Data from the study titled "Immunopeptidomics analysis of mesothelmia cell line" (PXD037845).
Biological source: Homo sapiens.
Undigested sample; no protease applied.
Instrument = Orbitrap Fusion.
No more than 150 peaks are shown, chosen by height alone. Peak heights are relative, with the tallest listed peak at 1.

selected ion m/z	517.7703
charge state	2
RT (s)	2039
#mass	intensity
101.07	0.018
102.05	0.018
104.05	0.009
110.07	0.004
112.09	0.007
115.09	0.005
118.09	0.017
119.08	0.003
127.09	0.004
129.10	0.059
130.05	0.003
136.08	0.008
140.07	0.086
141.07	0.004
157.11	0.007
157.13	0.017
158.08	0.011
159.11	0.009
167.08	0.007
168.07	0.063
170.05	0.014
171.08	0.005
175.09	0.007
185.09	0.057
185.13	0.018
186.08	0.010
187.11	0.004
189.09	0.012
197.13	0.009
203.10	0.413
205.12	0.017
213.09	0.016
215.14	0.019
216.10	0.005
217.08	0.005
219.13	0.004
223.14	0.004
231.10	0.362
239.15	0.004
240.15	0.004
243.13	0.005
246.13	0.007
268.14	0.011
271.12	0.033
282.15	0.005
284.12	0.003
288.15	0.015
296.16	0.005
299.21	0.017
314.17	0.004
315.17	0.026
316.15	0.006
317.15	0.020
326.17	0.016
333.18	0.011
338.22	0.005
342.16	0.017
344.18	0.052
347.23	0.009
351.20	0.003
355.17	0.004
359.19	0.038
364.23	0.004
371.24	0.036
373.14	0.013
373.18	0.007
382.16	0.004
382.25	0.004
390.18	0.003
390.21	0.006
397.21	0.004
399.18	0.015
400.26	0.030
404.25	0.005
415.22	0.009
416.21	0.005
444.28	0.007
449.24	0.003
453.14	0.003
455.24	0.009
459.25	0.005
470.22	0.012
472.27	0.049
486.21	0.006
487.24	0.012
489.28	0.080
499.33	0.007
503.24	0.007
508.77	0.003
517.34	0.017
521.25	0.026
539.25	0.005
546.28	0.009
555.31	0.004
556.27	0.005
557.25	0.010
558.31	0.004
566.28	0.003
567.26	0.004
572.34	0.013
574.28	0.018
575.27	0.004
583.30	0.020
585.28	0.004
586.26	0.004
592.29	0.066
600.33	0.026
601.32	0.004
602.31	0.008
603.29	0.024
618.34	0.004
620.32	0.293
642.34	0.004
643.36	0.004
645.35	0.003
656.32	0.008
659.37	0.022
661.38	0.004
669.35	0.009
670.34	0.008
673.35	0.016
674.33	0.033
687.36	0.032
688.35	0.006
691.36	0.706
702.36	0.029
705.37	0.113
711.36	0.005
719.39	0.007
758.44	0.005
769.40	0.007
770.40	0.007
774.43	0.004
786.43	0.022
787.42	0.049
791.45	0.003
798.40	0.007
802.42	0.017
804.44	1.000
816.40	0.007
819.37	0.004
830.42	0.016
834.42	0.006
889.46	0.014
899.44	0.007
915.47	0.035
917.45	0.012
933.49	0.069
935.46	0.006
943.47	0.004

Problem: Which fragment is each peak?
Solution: y1 +V at 118.09; y2 +S at 205.12; y3 +Q at 333.18; y4 +R at 489.28; y5 +M at 620.32; y6 +A at 691.36; y7 +L at 804.44; y8 +E at 933.49; b2 +TE at 231.10; b3 +L at 344.18; b4 +A at 415.22; b6 +MR at 702.36; b7 +Q at 830.42; b8 +S at 917.45; y2-H2O at 187.11; y3-H2O at 315.17; y3-NH3 at 316.15; y5-H2O at 602.31; y5-NH3 at 603.29; y6-H2O at 673.35; y6-NH3 at 674.33; y7-H2O at 786.43; y7-NH3 at 787.42; y8-H2O at 915.47; b2-H2O at 213.09; b3-H2O at 326.17; b4-H2O at 397.21; b8-H2O at 899.44; a2 at 203.10; a7 at 802.42; a8 at 889.46; p-H2O(2+) at 508.77; internal-LA-CO at 157.13; internal-LA at 185.13; internal-EL-CO at 215.14; internal-QS at 216.10; internal-EL at 243.13; internal-MR at 288.15; internal-ELA-H2O at 296.16; internal-ELA at 314.17; internal-AMR at 359.19; internal-MRQ at 416.21; internal-AMRQ at 487.24; internal-MRQS at 503.24; imm(E) at 102.05; imm(M) at 104.05; imm(R-NH3) at 112.09

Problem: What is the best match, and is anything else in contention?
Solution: TELAMRQSV
Confidence: 0.99

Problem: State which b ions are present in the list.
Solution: b2, b3, b4, b6, b7 and b8.